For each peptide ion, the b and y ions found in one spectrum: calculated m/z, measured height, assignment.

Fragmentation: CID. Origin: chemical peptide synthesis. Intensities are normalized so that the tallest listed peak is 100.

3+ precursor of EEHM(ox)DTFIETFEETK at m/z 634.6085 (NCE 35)
    248.160/3 = y2
    327.161/1 = y5²⁺
    377.203/7 = y3
    380.134/1 = b6²⁺
    442.206/4 = y7²⁺
    453.669/9 = b7²⁺
    498.748/13 = y8²⁺
    506.246/13 = y4
    510.211/22 = b8²⁺
    543.187/2 = b4
    572.282/4 = y9²⁺
    574.732/27 = b9²⁺
    622.806/100 = y10²⁺
    625.256/25 = b10²⁺
    653.314/19 = y5
    680.319/2 = y11²⁺
    698.790/7 = b11²⁺
    754.362/29 = y6
    759.261/5 = b6
    763.311/6 = b12²⁺
    822.367/1 = y13²⁺
    827.833/6 = b13²⁺
    878.356/13 = b14²⁺
    883.404/34 = y7
    886.888/1 = y14²⁺
    906.330/18 = b7
    996.488/6 = y8
    1019.414/7 = b8
    1148.456/2 = b9

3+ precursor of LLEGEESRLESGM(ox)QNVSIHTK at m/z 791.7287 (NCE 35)
    227.175/2 = b2
    248.160/1 = y2
    356.218/3 = b3
    385.219/6 = y3
    413.239/2 = b4
    457.733/1 = b8²⁺
    463.756/2 = y8²⁺
    498.303/4 = y4
    514.275/2 = b9²⁺
    537.274/4 = y9²⁺
    542.282/2 = b5
    565.785/5 = y10²⁺
    578.796/3 = b10²⁺
    585.336/19 = y5
    609.301/13 = y11²⁺
    622.312/3 = b11²⁺
    671.325/3 = b6
    673.822/7 = y12²⁺
    684.404/11 = y6
    724.340/5 = b13²⁺
    730.364/6 = y13²⁺
    758.357/6 = b7
    798.447/3 = y7
    808.415/4 = y14²⁺
    845.391/10 = b15²⁺
    851.931/15 = y15²⁺
    894.925/17 = b16²⁺
    914.458/7 = b8
    916.452/19 = y16²⁺
    926.505/6 = y8
    938.441/7 = b17²⁺
    980.973/8 = y17²⁺
    994.983/2 = b18²⁺
    1009.484/54 = y18²⁺
    1027.542/6 = b9
    1063.513/14 = b19²⁺
    1074.005/100 = y19²⁺
    1114.037/3 = b20²⁺
    1130.562/10 = y10
    1156.584/15 = b10
    1217.594/5 = y11
    1243.616/5 = b11
    1300.638/2 = b12

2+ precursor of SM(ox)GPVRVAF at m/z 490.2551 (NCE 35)
    166.086/15 = y1
    235.075/17 = b2
    237.123/11 = y2
    292.096/4 = b3
    322.663/3 = b6²⁺
    336.192/3 = y3
    344.711/1 = y6²⁺
    372.197/9 = b7²⁺
    373.221/2 = y7²⁺
    407.716/100 = b8²⁺
    446.739/4 = y8²⁺
    644.318/10 = b6
    688.414/11 = y6
    743.387/19 = b7
    745.436/60 = y7
    814.424/27 = b8

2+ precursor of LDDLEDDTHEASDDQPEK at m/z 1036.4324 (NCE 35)
    344.145/7 = b3
    373.208/38 = y3
    457.229/3 = b4
    501.267/33 = y4
    578.249/2 = y10²⁺
    586.272/6 = b5
    616.294/38 = y5
    628.773/2 = y11²⁺
    686.287/3 = y12²⁺
    701.299/11 = b6
    731.321/13 = y6
    743.800/9 = y13²⁺
    786.303/3 = b14²⁺
    808.321/12 = y14²⁺
    816.326/11 = b7
    818.353/42 = y7
    850.332/4 = b15²⁺
    864.863/51 = y15²⁺
    889.390/65 = y8
    917.373/7 = b8
    922.377/89 = y16²⁺
    963.380/5 = b17²⁺
    979.890/3 = y17²⁺
    1018.432/60 = y9
    1054.432/21 = b9
    1155.491/50 = y10
    1183.475/54 = b10
    1254.512/39 = b11
    1256.539/53 = y11
    1341.544/12 = b12
    1371.566/33 = y12
    1456.571/50 = b13
    1486.593/28 = y13
    1571.598/100 = b14
    1615.635/10 = y14
    1699.657/60 = b15
    1728.719/1 = y15
    1925.752/5 = b17

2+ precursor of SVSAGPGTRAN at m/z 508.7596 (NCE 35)
    187.108/12 = b2
    204.098/4 = y2
    274.140/7 = b3
    308.164/4 = y6²⁺
    336.675/7 = y7²⁺
    345.177/7 = b4
    360.199/13 = y3
    372.193/2 = y8²⁺
    402.198/22 = b5
    407.214/12 = b9²⁺
    415.709/96 = y9²⁺
    442.733/54 = b10²⁺
    461.247/9 = y4
    465.244/15 = y10²⁺
    499.251/100 = b6
    518.268/4 = y5
    615.321/64 = y6
    657.320/5 = b8
    672.342/62 = y7
    743.379/16 = y8
    813.421/9 = b9
    830.411/36 = y9
    884.458/12 = b10
    929.480/2 = y10

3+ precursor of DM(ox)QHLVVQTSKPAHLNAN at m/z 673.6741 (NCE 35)
    263.070/7 = b2
    284.646/7 = y5²⁺
    318.141/7 = y3
    370.673/7 = b6²⁺
    391.128/7 = b3
    420.208/14 = b7²⁺
    431.225/14 = y4
    432.738/4 = y8²⁺
    476.254/11 = y9²⁺
    484.237/18 = b8²⁺
    528.187/18 = b4
    534.761/18 = b9²⁺
    568.284/25 = y5
    578.277/21 = b10²⁺
    590.807/14 = y11²⁺
    639.321/46 = y6
    640.341/29 = y12²⁺
    641.271/68 = b5
    642.324/43 = b11²⁺
    689.875/14 = y13²⁺
    690.851/7 = b12²⁺
    726.369/14 = b13²⁺
    736.374/68 = y7
    740.340/57 = b6
    746.418/21 = y14²⁺
    794.899/100 = b14²⁺
    814.947/43 = y15²⁺
    839.408/50 = b7
    851.441/96 = b15²⁺
    864.469/11 = y8
    878.976/21 = y16²⁺
    908.462/14 = b16²⁺
    943.981/14 = b17²⁺
    951.501/14 = y9
    952.494/11 = y17²⁺
    967.467/21 = b8
    1052.548/14 = y10
    1068.514/14 = b9
    1155.546/11 = b10

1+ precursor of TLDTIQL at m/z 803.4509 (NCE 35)
    260.160/9 = y2
    330.166/18 = b3
    373.245/7 = y3
    431.214/20 = b4
    474.292/6 = y4
    544.298/100 = b5
    589.319/11 = y5
    672.356/75 = b6
    702.403/6 = y6

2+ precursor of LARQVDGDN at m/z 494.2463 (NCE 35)
    185.128/9 = b2
    235.148/2 = b4²⁺
    248.088/6 = y2
    305.109/12 = y3
    341.230/15 = b3
    342.195/15 = b6²⁺
    402.186/18 = y7²⁺
    420.136/42 = y4
    428.220/85 = b8²⁺
    437.704/25 = y8²⁺
    469.288/26 = b4
    519.205/8 = y5
    568.357/100 = b5
    647.263/22 = y6
    683.383/68 = b6
    740.405/18 = b7
    803.364/22 = y7
    855.432/80 = b8
    874.401/6 = y8

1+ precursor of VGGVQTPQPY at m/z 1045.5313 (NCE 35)
    407.193/3 = y3
    441.246/2 = b5
    504.245/73 = y4
    542.293/21 = b6
    605.293/41 = y5
    639.346/4 = b7
    767.405/100 = b8
    864.457/17 = b9

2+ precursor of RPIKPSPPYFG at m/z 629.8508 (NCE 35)
    223.108/4 = y2
    254.161/13 = b2
    296.700/3 = b5²⁺
    340.216/5 = b6²⁺
    367.245/22 = b3
    386.171/2 = y3
    388.742/9 = b7²⁺
    437.269/7 = b8²⁺
    446.732/13 = y8²⁺
    483.224/11 = y4
    495.340/26 = b4
    503.274/5 = y9²⁺
    518.801/65 = b9²⁺
    551.800/7 = y10²⁺
    580.277/100 = y5
    592.393/86 = b5
    667.309/3 = y6
    679.425/8 = b6
    764.361/14 = y7
    776.478/10 = b7
    873.531/5 = b8
    892.456/6 = y8
    1005.540/7 = y9
    1036.594/7 = b9
    1102.593/9 = y10

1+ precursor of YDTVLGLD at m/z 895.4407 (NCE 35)
    380.145/2 = b3
    417.234/9 = y4
    479.214/4 = b4
    516.303/2 = y5
    592.298/18 = b5
    617.350/2 = y6
    649.319/22 = b6
    732.377/1 = y7
    762.403/100 = b7